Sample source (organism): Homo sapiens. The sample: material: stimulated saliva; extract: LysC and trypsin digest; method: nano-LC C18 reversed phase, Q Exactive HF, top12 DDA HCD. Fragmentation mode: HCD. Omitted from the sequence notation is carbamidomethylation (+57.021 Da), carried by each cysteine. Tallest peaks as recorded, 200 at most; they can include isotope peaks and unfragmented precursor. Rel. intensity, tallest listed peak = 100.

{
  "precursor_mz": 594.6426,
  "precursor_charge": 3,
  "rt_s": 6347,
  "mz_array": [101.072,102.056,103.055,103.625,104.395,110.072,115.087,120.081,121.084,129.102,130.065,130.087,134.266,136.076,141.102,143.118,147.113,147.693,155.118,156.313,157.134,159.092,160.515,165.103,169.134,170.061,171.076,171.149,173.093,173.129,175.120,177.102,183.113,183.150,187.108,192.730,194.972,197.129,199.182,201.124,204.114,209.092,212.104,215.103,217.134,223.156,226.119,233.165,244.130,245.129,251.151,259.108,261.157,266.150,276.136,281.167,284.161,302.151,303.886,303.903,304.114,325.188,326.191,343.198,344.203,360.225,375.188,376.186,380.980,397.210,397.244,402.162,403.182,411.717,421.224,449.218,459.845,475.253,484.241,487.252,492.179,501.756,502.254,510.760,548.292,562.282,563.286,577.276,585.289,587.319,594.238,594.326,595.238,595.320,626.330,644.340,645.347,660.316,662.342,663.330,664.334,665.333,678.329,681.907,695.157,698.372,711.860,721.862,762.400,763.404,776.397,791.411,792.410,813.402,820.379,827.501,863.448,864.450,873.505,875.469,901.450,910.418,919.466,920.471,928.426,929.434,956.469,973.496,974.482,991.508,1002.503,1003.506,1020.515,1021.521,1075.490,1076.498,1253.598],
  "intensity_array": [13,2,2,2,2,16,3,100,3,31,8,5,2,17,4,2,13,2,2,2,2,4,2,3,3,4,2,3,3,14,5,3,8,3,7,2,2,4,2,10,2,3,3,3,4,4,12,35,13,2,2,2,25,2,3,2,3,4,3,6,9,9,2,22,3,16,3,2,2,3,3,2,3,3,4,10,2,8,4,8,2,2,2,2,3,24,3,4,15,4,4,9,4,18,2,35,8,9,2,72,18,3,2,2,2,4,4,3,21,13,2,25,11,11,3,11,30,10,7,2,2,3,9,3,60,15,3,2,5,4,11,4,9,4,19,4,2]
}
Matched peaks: 147.113 y1 +K, 261.157 y2 +N, 360.225 y3 +V, 475.253 y4 +D, 562.282 y5 +S, 663.330 y6 +T, 762.400 y7 +V, 863.448 y8 +T, 991.508 y9 +Q, 244.130 b2 +KD, 343.198 b3 +V, 587.319 b5 +PF, 644.340 b6 +G, 791.411 b7 +F, 919.466 b8 +Q, 1020.515 b9 +T, 510.760 b9²⁺, 129.102 y1-H2O, 130.087 y1-NH3, 973.496 y9-H2O, 974.482 y9-NH3, 487.252 y9-H2O²⁺, 226.119 b2-H2O, 325.188 b3-H2O, 626.330 b6-H2O, 901.450 b8-H2O, 1002.503 b9-H2O, 501.756 b9-H2O²⁺, 502.254 b9-NH3²⁺, 169.134 internal-VP-CO, 173.129 internal-TV-CO, 183.113 internal-TV-H2O, 187.108 internal-DV-CO, 197.129 internal-VP, 201.124 internal-TV, 215.103 internal-DV, 217.134 internal-PF-CO, 245.129 internal-PF, 276.136 internal-FQ, 302.151 internal-PFG, 304.114 internal-TSD, 403.182 internal-VTSD, 449.218 internal-PFGF, 577.276 internal-PFGFQ, 678.329 internal-PFGFQT, 101.072 imm(Q), 120.081 imm(F), 121.084 imm(F)+i, 326.191 b3-H2O+i, 344.203 b3+i, 563.286 y5+i, 645.347 b6+i, 664.334 y6+i, 665.333 y6+2i, 763.404 y7+i, 792.410 b7+i, 864.450 y8+i, 920.471 b8+i, 1003.506 b9-H2O+i, 1021.521 b9+i
Ranked matches:
  KDVPFGFQTVTSDVNK | 0.99
Molecular formula: C80H124N20O26
Monoisotopic mass: 1780.8996 Da
Bonds covered: 13 of 15
Protein: Serpin B5 (SERPINB5, P36952)
Neutral mass: 1780.906 Da